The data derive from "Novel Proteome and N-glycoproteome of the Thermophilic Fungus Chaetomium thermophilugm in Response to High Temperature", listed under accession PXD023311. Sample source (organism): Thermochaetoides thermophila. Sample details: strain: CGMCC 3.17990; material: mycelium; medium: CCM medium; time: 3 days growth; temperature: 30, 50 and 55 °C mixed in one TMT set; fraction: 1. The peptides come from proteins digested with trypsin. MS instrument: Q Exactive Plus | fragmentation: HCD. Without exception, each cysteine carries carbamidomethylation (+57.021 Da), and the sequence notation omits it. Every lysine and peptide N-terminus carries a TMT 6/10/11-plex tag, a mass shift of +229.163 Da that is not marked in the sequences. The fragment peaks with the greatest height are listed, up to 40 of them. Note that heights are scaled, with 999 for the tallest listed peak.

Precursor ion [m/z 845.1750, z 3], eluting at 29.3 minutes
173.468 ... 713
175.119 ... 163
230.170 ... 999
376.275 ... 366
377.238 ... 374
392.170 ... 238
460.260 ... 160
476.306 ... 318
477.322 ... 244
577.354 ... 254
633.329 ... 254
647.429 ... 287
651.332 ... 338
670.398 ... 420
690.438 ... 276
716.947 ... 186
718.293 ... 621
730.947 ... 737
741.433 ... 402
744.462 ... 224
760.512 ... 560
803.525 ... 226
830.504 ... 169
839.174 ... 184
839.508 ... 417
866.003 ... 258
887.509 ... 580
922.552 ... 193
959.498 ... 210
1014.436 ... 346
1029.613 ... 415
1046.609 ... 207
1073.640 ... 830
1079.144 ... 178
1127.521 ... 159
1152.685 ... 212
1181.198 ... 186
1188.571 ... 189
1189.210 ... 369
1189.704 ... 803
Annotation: y1 +K at 376.275 | y2 +T at 477.322 | y4 +GI at 647.429 | y5 +I at 760.512 | y8 +PTD at 1073.640 | y10++ +GK at 744.462 | y12++ +NE at 866.003 | y13++ +L at 922.552 | y15++ +TL at 1029.613 | y16++ +V at 1079.144 | b1 +F at 377.238 | b2 +V at 476.306 | b3 +T at 577.354 | b4 +L at 690.438 | b5 +L at 803.525 | b7 +NE at 1046.609 | b9++ +GK at 730.947 | b12++ +PTD at 887.509 | prec-H2O+++ at 839.174 | prec-NH3+++ at 839.508 | whole tag at 230.170
First choice: FVTLLNEGKPTDIGITK
Confidence: 0.99
Molecular formula: C108[13C]12H200N23[15N]3O32
Share of listed intensity explained: 57%
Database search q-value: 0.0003
Organism: Chaetomium thermophilum